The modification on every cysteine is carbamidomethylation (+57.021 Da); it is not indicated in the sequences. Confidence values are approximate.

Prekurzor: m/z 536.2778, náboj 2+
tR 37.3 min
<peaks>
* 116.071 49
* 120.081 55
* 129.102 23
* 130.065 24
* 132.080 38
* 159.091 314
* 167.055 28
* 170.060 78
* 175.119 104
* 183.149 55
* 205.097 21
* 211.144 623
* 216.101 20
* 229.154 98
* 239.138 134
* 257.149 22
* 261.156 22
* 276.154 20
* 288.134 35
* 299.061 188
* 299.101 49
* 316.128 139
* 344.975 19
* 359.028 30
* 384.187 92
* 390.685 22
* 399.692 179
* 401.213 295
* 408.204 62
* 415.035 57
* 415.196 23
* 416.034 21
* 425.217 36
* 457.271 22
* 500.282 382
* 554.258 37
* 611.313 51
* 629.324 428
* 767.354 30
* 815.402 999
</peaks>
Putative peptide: [Acetyl]-TIWEVPER
Chance of being right: 99%
Modified residues: acetylation on the N-terminus
Formula: C49H74N12O15
Calculated monoisotopic mass: 1070.5397 Da
Explained intensity: 71%
Protein match: Mitogen-activated protein kinase 14 (MAPK14, Q16539)
Position in protein: 16-23
Protein's organism: Homo sapiens
Measured neutral mass: 1070.541 Da
Residues the ladder does not order: T1-I2, P6-E7
What each peak is: a1 116.071 | imm W 159.091 | y1 175.119 | a2 229.154 | b2-H2O 239.138 | b2 257.149 | int WE-CO 288.134 | int WE 316.128 | y3-NH3 384.187 | y6-NH3++ 399.692 | y3 401.213 | y6++ 408.204 | int WEV 415.196 | b3-H2O 425.217 | y4 500.282 | b4-H2O 554.258 | y5-H2O 611.313 | y5 629.324 | y6 815.402

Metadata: Source species: Homo sapiens. Digestion enzyme: trypsin. Spectra were acquired by HCD fragmentation.